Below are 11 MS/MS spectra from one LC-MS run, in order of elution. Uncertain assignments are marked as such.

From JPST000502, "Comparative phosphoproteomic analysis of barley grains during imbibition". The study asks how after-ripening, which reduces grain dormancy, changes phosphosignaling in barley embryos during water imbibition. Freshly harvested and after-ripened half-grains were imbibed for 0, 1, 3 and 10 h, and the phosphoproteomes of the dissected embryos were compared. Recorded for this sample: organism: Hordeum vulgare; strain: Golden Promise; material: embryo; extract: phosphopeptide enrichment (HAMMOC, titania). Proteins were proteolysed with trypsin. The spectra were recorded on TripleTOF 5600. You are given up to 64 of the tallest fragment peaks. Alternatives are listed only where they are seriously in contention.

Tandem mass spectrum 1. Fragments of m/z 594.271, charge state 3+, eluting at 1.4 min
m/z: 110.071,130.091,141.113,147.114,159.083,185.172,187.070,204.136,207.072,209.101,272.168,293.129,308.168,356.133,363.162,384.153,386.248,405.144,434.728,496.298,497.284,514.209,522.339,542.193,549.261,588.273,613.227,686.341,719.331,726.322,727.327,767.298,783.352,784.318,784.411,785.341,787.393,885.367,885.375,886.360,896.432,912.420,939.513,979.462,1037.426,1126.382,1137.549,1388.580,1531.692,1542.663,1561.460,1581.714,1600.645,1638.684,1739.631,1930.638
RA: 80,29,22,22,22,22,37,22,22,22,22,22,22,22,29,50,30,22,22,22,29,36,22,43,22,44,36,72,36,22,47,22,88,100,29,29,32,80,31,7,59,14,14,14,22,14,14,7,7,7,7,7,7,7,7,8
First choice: DAAM(+15.99)HALGLTGDQT(+79.97)VGK
Chance of being right: 99%
Calculated monoisotopic mass: 1779.7863 Da; Stretches of unproven order: D1-A2, A3-M4, A6-L7, G11-V15
Annotation: 147.114 [y1], 204.136 [y2], 784.318 [y7], 885.375 [y8], 187.070 [b2], 405.144 [b4], 542.193 [b5], 726.322 [b7], 783.352 [b8], 896.432 [b9], 686.341 [y7-98], 767.298 [y7-17], 384.153 [y7-17(2+)], 787.393 [y8-98], 784.411 [y16-98(2+)], 979.462 [b10-18], 514.209 [a5], 588.273 [parent-18(3+)], 110.071 [immonium H]

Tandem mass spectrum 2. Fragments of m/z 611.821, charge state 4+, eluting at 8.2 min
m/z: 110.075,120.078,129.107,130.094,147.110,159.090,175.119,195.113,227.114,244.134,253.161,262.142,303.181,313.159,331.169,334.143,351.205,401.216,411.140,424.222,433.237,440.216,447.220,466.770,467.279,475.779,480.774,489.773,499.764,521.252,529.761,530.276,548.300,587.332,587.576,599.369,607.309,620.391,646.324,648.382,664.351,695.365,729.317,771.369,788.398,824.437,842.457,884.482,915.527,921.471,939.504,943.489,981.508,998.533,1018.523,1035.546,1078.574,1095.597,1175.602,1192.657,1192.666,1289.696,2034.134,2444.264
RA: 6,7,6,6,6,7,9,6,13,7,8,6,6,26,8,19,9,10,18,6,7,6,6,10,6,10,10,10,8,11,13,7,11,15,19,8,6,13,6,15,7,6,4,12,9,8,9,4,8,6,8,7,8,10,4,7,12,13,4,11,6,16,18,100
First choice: SRS(+79.97)PPRPSLPPPPPIGSSRPER
Chance of being right: 90%
Competing matches: S(+79.97)RSPPRPSLPPPPPIGSSRPER, 5%
Calculated monoisotopic mass: 2443.2485 Da; Stretches of unproven order: S1-S3, P4-R6, P7-L9, P14-I15, G16-R19, P20-E21
Annotation, assuming the first: 175.119 [y1], 401.216 [y3], 788.398 [y7], 998.533 [y9], 499.764 [y9(2+)], 1095.597 [y10], 548.300 [y10(2+)], 1192.657 [y11], 1289.696 [y12], 842.457 [y16(2+)], 2034.134 [y19], 411.140 [b3], 529.761 [b9(2+)], 771.369 [y7-17], 981.508 [y9-17], 1078.574 [y10-17], 1175.602 [y11-17], 227.114 [b2-17], 313.159 [b3-98], 424.222 [b8-98(2+)], 480.774 [b9-98(2+)], 521.252 [b9-17(2+)], 587.332 [parent-98(4+)], 607.309 [parent-18(4+)], 2444.264 [parent], 195.113 [int. PP], 648.382 [int. PPRPSL]

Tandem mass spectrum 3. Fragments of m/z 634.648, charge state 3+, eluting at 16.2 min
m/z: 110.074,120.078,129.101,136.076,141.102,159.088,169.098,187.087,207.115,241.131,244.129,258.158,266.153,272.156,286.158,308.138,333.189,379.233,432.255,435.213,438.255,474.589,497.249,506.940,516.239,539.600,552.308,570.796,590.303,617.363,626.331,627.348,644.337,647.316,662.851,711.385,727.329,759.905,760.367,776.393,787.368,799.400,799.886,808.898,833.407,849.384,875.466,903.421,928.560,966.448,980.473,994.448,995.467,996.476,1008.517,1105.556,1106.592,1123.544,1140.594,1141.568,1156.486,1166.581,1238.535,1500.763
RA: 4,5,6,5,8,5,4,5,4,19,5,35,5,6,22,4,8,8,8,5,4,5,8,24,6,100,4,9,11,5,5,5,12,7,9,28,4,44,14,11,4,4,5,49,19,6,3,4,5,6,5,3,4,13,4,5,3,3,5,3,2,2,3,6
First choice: WVPPALPSSRS(+79.97)PDREK
Chance of being right: 70%
Competing matches: WVPPALPS(+79.97)SRSPDREK, 10%; WVPPALPSS(+79.97)RSPDREK, 5%
Annotation, assuming the first: 432.255 [y3], 644.337 [y5], 1238.535 [y10], 760.367 [y13(2+)], 808.898 [y14(2+)], 539.600 [y14(3+)], 286.158 [b2], 129.101 [y1-18], 626.331 [y5-18], 1140.594 [y10-98], 570.796 [y10-98(2+)], 662.851 [y12-98(2+)], 711.385 [y13-98(2+)], 759.905 [y14-98(2+)], 799.886 [y14-18(2+)], 727.329 [b13-17(2+)], 258.158 [a2], 266.153 [int. PPA], 379.233 [int. PPAL]

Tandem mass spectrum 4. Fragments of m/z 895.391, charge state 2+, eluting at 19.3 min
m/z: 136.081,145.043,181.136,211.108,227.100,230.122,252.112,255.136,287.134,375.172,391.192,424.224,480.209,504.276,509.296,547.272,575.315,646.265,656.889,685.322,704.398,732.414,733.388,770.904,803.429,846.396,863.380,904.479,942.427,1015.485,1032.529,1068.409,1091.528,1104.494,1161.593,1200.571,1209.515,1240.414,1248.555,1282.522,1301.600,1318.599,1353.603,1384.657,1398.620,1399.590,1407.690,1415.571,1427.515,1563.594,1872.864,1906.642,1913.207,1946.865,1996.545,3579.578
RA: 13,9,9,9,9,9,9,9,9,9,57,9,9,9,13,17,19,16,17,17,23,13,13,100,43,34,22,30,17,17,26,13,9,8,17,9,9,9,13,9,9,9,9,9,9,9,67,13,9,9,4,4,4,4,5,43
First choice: LNM(+15.99)SS(+79.97)EQTVEAISER
Chance of being right: 50%
Competing matches: LNM(+15.99)S(+79.97)SEQTVEAISER, 50%
Annotation, assuming the first: 391.192 [y3], 504.276 [y4], 575.315 [y5], 803.429 [y7], 904.479 [y8], 1032.529 [y9], 1161.593 [y10], 375.172 [b3], 1399.590 [b12], 287.134 [y2-17], 211.108 [b2-17], 1068.409 [b9-18], 1301.600 [b12-98], 846.396 [parent-98(2+)]

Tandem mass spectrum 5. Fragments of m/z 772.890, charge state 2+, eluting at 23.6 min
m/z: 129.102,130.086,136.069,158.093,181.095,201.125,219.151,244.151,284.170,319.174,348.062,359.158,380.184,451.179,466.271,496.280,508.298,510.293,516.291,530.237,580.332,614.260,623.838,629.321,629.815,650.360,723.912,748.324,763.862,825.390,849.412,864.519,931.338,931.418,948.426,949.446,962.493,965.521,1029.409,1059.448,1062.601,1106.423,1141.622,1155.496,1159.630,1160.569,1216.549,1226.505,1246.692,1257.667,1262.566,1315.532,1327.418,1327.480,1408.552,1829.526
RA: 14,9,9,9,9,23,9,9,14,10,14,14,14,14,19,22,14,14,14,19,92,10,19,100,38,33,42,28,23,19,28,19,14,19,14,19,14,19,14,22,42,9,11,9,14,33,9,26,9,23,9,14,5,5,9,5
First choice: SLSPPTLTPSIS(+79.97)HK
Chance of being right: 60%
Competing matches: SLSPPTLTPS(+79.97)ISHK, 25%; SLSPPTLT(+79.97)PSISHK, 10%
Annotation, assuming the first: 284.170 [y2], 451.179 [y3], 962.493 [y8], 1160.569 [y10], 629.321 [y11(2+)], 201.125 [b2], 129.102 [y1-18], 130.086 [y1-17], 466.271 [y4-98], 650.360 [y6-98], 1062.601 [y10-98], 1159.630 [y11-98], 580.332 [y11-98(2+)], 1246.692 [y12-98], 623.838 [y12-98(2+)], 723.912 [parent-98(2+)], 510.293 [int. PPTLT]

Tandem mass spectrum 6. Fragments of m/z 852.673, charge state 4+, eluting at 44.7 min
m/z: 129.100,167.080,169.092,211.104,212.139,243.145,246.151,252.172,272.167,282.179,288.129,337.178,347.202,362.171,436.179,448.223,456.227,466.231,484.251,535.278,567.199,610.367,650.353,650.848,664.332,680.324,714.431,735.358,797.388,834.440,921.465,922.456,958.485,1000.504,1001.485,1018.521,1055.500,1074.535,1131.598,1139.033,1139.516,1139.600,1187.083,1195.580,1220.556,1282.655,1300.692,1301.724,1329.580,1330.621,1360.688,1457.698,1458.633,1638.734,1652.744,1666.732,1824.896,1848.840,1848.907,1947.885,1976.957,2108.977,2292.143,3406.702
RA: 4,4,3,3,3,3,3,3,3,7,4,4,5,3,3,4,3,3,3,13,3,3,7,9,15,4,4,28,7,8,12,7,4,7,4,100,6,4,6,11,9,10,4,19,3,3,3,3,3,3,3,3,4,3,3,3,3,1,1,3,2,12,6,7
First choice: LTTKPSESLY(+79.97)EQKPEEPAPALPSVAESTTAR
Chance of being right: 30%
Competing matches: LTTKPS(+79.97)ESLYEQKPEEPAPALPSVAESTTAR, 20%; LTTKPSES(+79.97)LYEQKPEEPAPALPSVAESTTAR, 20%; LTT(+79.97)KPSESLYEQKPEEPAPALPSVAESTTAR, 10%
Annotation, assuming the first: 246.151 [y2], 347.202 [y3], 535.278 [y5], 664.332 [y6], 735.358 [y7], 834.440 [y8], 921.465 [y9], 1018.521 [y10], 1131.598 [y11], 650.353 [y13(2+)], 1329.580 [b11], 2108.977 [b18], 1139.033 [b20(2+)], 1195.580 [b21(2+)], 797.388 [b21(3+)], 958.485 [b26(3+)], 1000.504 [y10-18], 1001.485 [y10-17], 1282.655 [y13-17], 610.367 [b6-18], 1187.083 [b21-17(2+)], 282.179 [int. PAL]

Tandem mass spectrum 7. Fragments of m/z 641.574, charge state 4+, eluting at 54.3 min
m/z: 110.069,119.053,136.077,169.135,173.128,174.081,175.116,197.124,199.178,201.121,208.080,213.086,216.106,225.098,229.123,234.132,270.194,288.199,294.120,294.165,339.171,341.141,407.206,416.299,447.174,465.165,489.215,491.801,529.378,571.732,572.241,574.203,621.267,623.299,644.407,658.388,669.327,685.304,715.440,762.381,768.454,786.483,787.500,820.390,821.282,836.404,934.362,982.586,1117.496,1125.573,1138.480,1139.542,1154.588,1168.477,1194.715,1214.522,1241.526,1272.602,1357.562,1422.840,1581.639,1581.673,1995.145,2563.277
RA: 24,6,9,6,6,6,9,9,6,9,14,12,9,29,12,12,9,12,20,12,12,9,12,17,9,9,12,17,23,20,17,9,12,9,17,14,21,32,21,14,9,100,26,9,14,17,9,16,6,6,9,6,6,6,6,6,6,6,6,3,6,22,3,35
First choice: SHS(+79.97)ISNDLHAVQPDPVAADILRK
Chance of being right: 90%
Calculated monoisotopic mass: 2562.2592 Da; Stretches of unproven order: S1-H2, S3-D7, H9-A10, P13-D14, P15-V16, L21-K23
Annotation: 416.299 [y3], 529.378 [y4], 644.407 [y5], 715.440 [y6], 786.483 [y7], 982.586 [y9], 491.801 [y9(2+)], 225.098 [b2], 821.282 [b7], 934.362 [b8], 571.732 [b10(2+)], 1241.526 [b11], 621.267 [b11(2+)], 685.304 [b12(2+)], 1581.673 [b14], 294.120 [b3-98], 407.206 [b4-98], 574.203 [b5-18], 836.404 [b8-98], 173.128 [int. IS-28], 201.121 [int. IS], 213.086 [int. PD], 270.194 [int. LR], 110.069 [immonium H]

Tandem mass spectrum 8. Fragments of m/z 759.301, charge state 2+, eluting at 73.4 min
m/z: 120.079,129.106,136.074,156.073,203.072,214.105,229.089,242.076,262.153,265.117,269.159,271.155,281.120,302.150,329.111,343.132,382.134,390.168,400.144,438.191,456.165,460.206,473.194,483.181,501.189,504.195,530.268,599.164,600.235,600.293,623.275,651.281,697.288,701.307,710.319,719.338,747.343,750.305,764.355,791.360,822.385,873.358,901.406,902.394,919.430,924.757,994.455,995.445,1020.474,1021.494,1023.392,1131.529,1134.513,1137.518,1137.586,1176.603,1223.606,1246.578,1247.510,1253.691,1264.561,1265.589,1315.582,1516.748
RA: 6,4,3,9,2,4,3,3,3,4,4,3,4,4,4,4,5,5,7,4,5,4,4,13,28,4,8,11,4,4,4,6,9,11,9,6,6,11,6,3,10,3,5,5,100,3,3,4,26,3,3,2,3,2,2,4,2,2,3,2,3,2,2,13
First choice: DSGS(+79.97)ATPYENFLH
Chance of being right: 70%
Competing matches: DS(+79.97)GSATPYENFLH, 30%
Annotation, assuming the first: 269.159 [y2], 530.268 [y4], 822.385 [y6], 919.430 [y7], 1020.474 [y8], 599.164 [b6], 901.406 [y7-18], 902.394 [y7-17], 242.076 [b3-18], 329.111 [b4-98], 400.144 [b5-98], 501.189 [b6-98], 1264.561 [b12-98], 710.319 [parent-98(2+)], 750.305 [parent-18(2+)], 764.355 [int. PYENFL], 120.079 [immonium F], 136.074 [immonium Y]

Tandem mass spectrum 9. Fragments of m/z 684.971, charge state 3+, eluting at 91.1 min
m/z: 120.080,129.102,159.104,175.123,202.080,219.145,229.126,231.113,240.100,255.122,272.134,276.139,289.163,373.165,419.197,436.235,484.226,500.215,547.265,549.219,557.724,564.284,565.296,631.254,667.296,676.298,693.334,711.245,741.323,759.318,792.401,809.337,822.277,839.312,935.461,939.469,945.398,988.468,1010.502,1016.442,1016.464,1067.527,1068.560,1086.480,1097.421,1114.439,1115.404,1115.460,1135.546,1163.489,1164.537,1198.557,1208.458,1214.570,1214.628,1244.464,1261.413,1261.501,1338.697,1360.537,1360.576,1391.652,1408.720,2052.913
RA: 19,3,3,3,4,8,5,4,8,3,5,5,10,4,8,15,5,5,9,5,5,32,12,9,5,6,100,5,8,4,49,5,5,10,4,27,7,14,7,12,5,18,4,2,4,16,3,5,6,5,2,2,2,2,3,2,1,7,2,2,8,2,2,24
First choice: SNS(+79.97)GREQFGAFVEQFNR
Chance of being right: 65%
Competing matches: S(+79.97)NSGREQFGAFVEQFNR, 35%
Annotation, assuming the first: 289.163 [y2], 436.235 [y3], 564.284 [y4], 693.334 [y5], 792.401 [y6], 939.469 [y7], 1010.502 [y8], 1067.527 [y9], 202.080 [b2], 711.245 [b6], 839.312 [b7], 1114.439 [b10], 557.724 [b10(2+)], 1261.501 [b11], 631.254 [b11(2+)], 1360.576 [b12], 809.337 [b14(2+)], 272.134 [y2-17], 419.197 [y3-17], 547.265 [y4-17], 676.298 [y5-17], 484.226 [b5-98], 741.323 [b7-98], 822.277 [b7-17], 1016.464 [b10-98], 1097.421 [b10-17], 1244.464 [b11-17], 1391.652 [b13-98], 120.080 [immonium F]

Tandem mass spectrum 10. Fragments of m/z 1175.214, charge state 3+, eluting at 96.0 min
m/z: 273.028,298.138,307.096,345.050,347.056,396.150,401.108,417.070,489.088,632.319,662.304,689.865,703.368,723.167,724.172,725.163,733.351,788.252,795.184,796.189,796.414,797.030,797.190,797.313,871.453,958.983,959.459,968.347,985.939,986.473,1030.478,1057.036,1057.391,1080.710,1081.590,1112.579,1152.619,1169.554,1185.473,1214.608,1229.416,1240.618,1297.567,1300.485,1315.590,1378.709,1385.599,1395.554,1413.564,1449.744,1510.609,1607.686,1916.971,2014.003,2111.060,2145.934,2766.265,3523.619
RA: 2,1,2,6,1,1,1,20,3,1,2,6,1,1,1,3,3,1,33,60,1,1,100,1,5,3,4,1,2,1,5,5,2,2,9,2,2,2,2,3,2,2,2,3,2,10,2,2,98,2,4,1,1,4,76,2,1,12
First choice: (+42.01)-ADPAHSS(+79.97)PTAGDALPPPPASDAPEAPLPAAAADLDK
Chance of being right: 70%
Competing matches: (+42.01)-ADPAHS(+79.97)SPTAGDALPPPPASDAPEAPLPAAAADLDK, 20%
Annotation, assuming the first: 632.319 [y6], 703.368 [y7], 871.453 [y9], 1081.590 [y11], 1152.619 [y12], 1378.709 [y14], 689.865 [y14(2+)], 1449.744 [y15], 1916.971 [y20], 958.983 [y20(2+)], 2014.003 [y21], 2111.060 [y22], 1112.579 [y23(2+)], 788.252 [b7], 1057.391 [b10], 1300.485 [b13], 1413.564 [b14], 1510.609 [b15], 1607.686 [b16], 2145.934 [b22], 968.347 [b9-18], 1315.590 [b14-98], 1395.554 [b14-18], 298.138 [a3], 1169.554 [parent-17(3+)], 3523.619 [parent]

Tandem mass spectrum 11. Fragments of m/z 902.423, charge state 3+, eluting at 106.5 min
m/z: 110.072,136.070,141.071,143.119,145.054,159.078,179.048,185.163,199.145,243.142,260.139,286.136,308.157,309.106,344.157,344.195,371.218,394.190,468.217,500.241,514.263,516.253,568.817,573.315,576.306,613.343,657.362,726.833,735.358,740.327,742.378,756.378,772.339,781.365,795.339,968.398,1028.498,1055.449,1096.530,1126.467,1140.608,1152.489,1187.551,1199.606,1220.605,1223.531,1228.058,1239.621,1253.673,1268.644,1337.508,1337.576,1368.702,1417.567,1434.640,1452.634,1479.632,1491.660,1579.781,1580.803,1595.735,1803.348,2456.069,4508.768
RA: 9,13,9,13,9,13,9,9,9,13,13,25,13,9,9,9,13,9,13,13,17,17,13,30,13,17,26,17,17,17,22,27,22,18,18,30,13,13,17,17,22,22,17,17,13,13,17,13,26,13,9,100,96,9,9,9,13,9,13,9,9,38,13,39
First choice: GLDVELELRDIDPNASNNS(+79.97)PDTLK
Chance of being right: 98%
Calculated monoisotopic mass: 2704.2593 Da; Stretches of unproven order: G1-D3, V4-E5, L6-E7, L8-D10, P13-N14, P20-T22, L23-K24
Annotation: 573.315 [y5], 740.327 [y6], 968.398 [y8], 1055.449 [y9], 1126.467 [y10], 1337.576 [y12], 1096.530 [y19(2+)], 286.136 [b3], 756.378 [b7], 1140.608 [b10], 1253.673 [b11], 1368.702 [b12], 1579.781 [b14], 1223.531 [b22(2+)], 1028.498 [y10-98], 143.119 [a2], 159.078 [int. AS], 514.263 [int. ELRD]